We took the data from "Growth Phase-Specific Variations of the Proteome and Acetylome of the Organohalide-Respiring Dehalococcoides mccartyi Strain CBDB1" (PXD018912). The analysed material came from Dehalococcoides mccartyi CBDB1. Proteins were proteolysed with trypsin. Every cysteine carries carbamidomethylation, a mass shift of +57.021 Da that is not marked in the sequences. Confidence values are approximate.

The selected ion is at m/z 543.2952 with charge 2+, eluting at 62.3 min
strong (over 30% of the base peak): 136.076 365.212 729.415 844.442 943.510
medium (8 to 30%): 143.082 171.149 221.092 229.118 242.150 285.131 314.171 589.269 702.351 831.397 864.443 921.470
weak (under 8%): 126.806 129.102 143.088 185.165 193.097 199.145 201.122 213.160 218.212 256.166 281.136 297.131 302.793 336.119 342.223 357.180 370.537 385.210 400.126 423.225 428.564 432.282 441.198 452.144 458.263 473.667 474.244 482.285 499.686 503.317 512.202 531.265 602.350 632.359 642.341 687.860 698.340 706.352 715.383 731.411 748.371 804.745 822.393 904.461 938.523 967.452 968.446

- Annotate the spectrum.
  y1-H2O 129.102
b1 143.082
internal VV-CO 171.149
internal VV 199.145
b2 242.150
b3 357.180
y7^2 365.212
y4 432.282
internal VDPE 441.198
y5 503.317
y6 632.359
y7 729.415
b8-H2O 822.393
y8 844.442
b9-H2O 921.470
y9 943.510

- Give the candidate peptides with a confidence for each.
  [Carbamyl]-VVDPEASVVK
Probability correct: 85%
Next best: other (15%)